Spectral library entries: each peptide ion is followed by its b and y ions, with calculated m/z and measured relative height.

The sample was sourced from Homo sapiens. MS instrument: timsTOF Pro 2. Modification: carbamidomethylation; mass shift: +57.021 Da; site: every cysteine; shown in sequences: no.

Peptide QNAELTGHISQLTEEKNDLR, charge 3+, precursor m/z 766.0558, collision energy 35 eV
<peaks>
992.0107:1.000 y17²⁺
502.7540:0.918 y8²⁺
666.8413:0.772 y11²⁺
288.2030:0.756 y2
559.2960:0.691 y9²⁺
927.4894:0.683 y16²⁺
791.9128:0.667 y13²⁺
826.3997:0.585 b15²⁺
387.7089:0.561 y6²⁺
403.2299:0.561 y3
1117.5848:0.512 y9
1004.9822:0.504 b18²⁺
697.3572:0.480 b13²⁺
820.4235:0.463 y14²⁺
870.9474:0.455 y15²⁺
903.4531:0.439 y7
1027.5293:0.439 y18²⁺
645.3679:0.431 y5
774.4105:0.415 y6
443.1885:0.406 b4
646.8333:0.406 b12²⁺
517.2729:0.390 y4
314.1459:0.382 b3
1004.5007:0.382 y8
657.3203:0.317 b6
623.3253:0.252 y10²⁺
1332.6754:0.195 y11
947.4687:0.171 b17²⁺
</peaks>

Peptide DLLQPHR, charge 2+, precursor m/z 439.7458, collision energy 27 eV
<peaks>
537.2892:1.000 y4
409.2306:0.790 y3
650.3733:0.557 y5
229.1183:0.483 b2
342.2024:0.466 b3
763.4573:0.131 y6
</peaks>

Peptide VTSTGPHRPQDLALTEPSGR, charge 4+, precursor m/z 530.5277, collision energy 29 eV
<peaks>
645.3335:1.000 b12²⁺
416.2252:0.982 y4
680.8521:0.883 b13²⁺
588.7914:0.829 b11²⁺
737.3940:0.811 b14²⁺
273.1375:0.613 y5²⁺
545.2678:0.559 y5
852.4392:0.522 b16²⁺
531.2780:0.504 b10²⁺
646.3155:0.423 y6
319.1725:0.270 y3
933.4901:0.225 b9
836.4373:0.198 b8
680.3362:0.180 b7
759.3995:0.099 y7
</peaks>

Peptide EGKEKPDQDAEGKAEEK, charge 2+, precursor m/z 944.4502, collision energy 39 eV
<peaks>
784.3835:1.000 b7
1104.5167:0.909 y10
1027.4691:0.891 b9
572.3038:0.818 b5
861.4312:0.727 y8
1219.5437:0.618 y11
1227.5488:0.400 b11
</peaks>

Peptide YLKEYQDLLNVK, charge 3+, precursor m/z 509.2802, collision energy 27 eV
<peaks>
473.3082:1.000 y4
681.8850:0.482 y11²⁺
701.4192:0.407 y6
625.3430:0.379 y10²⁺
360.2242:0.324 y3
413.2107:0.324 b6²⁺
697.3555:0.324 b5
586.3923:0.320 y5
992.5411:0.289 y8
829.4778:0.261 y7
470.7242:0.257 b7²⁺
534.2922:0.209 b4
940.4411:0.209 b7
405.2496:0.194 b3
825.4141:0.194 b6
1053.5251:0.103 b8
1121.5837:0.095 y9
</peaks>

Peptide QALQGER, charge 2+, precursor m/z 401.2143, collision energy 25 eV
<peaks>
602.3256:1.000 y5
489.2416:0.585 y4
673.3628:0.422 y6
361.1830:0.376 y3
627.3097:0.316 b6
441.2456:0.145 b4
313.1870:0.082 b3
</peaks>

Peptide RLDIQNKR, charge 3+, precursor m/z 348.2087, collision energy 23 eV
<peaks>
385.2194:1.000 b3
417.2568:0.597 y3
270.1924:0.300 b2
498.3035:0.246 b4
545.3154:0.244 y4
443.7589:0.150 y7²⁺
329.7034:0.148 y5²⁺
658.3995:0.138 y5
626.3621:0.093 b5
773.4265:0.091 y6
303.2139:0.086 y2
740.4050:0.077 b6
868.4999:0.076 b7
387.2169:0.036 y6²⁺
</peaks>

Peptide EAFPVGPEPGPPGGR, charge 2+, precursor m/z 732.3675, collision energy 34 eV
<peaks>
920.4584:1.000 y10
544.2766:0.431 b5
540.2889:0.421 y6
863.4370:0.401 y9
827.3934:0.371 b8
348.1554:0.366 b3
445.2082:0.366 b4
289.1619:0.302 y3
601.2980:0.287 b6
637.3416:0.282 y7
483.2674:0.272 y5
1019.5269:0.272 y11
981.4677:0.248 b10
1263.6481:0.248 y13
386.2146:0.228 y4
1116.5796:0.168 y12
766.3842:0.144 y8
</peaks>

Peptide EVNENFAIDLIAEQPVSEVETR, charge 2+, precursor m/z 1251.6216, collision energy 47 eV
<peaks>
917.4363:1.000 b8
586.2467:0.890 b5
1244.6117:0.714 y11
1032.4633:0.703 b9
405.2092:0.681 y3
1044.5320:0.615 y9
916.4734:0.583 y8
504.2776:0.549 y4
1458.7111:0.539 b13
1173.5746:0.527 y10
733.3151:0.505 b6
1258.6313:0.472 b11
633.3203:0.461 y5
720.3522:0.428 y6
1357.6958:0.363 y12
804.3522:0.352 b7
1586.7697:0.275 b14
472.2038:0.242 b4
1145.5474:0.242 b10
</peaks>